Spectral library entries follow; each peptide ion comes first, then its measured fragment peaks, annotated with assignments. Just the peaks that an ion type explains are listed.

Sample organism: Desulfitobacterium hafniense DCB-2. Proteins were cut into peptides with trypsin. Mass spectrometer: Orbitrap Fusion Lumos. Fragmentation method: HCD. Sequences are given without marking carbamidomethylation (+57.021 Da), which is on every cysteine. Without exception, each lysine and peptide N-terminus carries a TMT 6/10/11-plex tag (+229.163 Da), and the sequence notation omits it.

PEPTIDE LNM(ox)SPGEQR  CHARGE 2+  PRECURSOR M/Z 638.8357
606.836 100 precursor-64^2
230.172 32 intact tag
303.180 31 y2
175.120 22 y1
910.491 19 b7-64
627.372 19 b4-64
586.300 18 y5
429.306 16 a2
870.413 14 y8-64
343.257 14 b1
569.273 11 y5-17
315.262 11 a1
457.302 10 b2
286.153 10 y2-17
673.331 9 y6
412.186 8 int(PGEQ)
756.369 7 y7-64
540.339 7 b3-64
604.338 5 b3
284.126 5 int(PGE)
Match confidence: 0.99